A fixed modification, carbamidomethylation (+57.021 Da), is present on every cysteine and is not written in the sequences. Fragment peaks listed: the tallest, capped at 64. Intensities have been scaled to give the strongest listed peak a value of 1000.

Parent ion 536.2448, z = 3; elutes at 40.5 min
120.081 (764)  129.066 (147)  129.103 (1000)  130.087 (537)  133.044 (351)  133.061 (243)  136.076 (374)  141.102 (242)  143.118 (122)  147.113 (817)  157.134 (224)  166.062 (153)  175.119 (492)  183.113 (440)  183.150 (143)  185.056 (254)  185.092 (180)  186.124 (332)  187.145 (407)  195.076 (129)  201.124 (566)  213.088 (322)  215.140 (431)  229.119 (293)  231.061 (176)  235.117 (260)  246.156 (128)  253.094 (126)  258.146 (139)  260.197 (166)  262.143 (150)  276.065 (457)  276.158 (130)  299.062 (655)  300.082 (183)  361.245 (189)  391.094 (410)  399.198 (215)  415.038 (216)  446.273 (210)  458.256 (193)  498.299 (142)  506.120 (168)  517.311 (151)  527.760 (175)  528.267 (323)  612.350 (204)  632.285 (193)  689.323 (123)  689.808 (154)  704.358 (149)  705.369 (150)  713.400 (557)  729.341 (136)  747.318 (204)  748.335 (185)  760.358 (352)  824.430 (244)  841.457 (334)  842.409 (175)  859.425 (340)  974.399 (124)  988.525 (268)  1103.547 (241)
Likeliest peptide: LDDCDFQTNHTLK
Estimated confidence: confident
Alternative assignments: none
Modified residues: only the fixed ones; Elemental formula: C67H103N19O25S; Calculated monoisotopic mass: 1605.7093 Da; Matched intensity: 43%; Backbone bonds with an ion: 12 of 12; From protein: Cystatin-F (CST7, O76096); Protein positions: 107-119; Taxon: Homo sapiens; Neutral mass: 1605.713 Da; Order not shown by the fragments: none
What each peak is: 120.081: imm(F) | 129.103: y1-H2O | 130.087: y1-NH3 | 133.044: imm(C(cam)) | 147.113: y1 | 201.124: a2 | 229.119: b2 | 260.197: y2 | 361.245: y3 | 391.094: int. DDC | 498.299: y4 | 506.120: int. DDCD | 612.350: y5 | 632.285: y10²⁺ | 689.808: y11²⁺ | 713.400: y6 | 747.318: y12²⁺ | 824.430: y7-NH3 | 841.457: y7 | 988.525: y8 | 1103.547: y9

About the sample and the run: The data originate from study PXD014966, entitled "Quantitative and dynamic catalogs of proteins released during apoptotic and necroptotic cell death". Sample species: Homo sapiens. Sample conditions: time: 7 h; method: label-free. Enzyme used for proteolysis: trypsin. Tandem mass spectra were obtained by HCD.